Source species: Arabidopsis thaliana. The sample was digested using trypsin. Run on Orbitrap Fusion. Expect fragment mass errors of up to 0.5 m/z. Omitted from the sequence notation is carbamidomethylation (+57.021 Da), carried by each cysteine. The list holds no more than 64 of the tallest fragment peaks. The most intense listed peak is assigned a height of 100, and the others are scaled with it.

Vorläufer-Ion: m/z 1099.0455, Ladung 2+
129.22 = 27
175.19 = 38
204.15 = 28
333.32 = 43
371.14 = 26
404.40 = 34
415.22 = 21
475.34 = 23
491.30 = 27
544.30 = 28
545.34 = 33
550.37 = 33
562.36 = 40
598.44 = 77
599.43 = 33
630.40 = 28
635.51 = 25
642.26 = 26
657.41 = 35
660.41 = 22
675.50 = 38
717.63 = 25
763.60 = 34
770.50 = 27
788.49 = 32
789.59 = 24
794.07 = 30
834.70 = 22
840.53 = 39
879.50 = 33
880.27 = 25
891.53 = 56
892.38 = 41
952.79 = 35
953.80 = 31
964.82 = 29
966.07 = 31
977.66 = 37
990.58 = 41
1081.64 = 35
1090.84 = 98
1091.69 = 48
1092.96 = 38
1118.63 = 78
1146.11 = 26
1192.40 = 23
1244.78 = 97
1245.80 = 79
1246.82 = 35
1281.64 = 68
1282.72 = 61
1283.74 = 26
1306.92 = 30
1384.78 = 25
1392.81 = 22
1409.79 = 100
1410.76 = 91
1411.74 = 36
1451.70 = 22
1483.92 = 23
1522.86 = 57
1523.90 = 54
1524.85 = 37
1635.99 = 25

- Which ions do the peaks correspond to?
  y1+ +R (175.19), y3+ +SA (333.32), y4+ +A (404.40), y5+ +A (475.34), y6+ +C (635.51), y7+ +Q (763.60), y8+ +Q (891.53), y9+ +V (990.58), y10+ +Q (1118.63), y11+ +Y (1281.64), y12+ +Q (1409.79), y13+ +I (1522.86), y14+ +L (1635.99), b5+ (491.30), b6+ +A (562.36), b7+ +L (675.50), b8+ +I (788.49), b12+ (1306.92), y12-NH3+ (1392.81), b6-H2O+ (544.30), b6-NH3+ (545.34), b7-H2O+ (657.41), b8-H2O+ (770.50), y11+ 13C (1282.72), y12+ 13C (1410.76), y13+ 13C (1523.90)

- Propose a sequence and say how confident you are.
  - SAGFQALIQYQVQQCAASAR, 0.99

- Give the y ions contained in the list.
  y1, y3, y4, y5, y6, y7, y8, y9, y10, y11, y12, y13 and y14.

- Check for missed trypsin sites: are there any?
  No, none.

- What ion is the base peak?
  The peak at m/z 1409.79 belongs to y12+, i.e. the last 12 residues (QYQVQQCAASAR), charge 1+.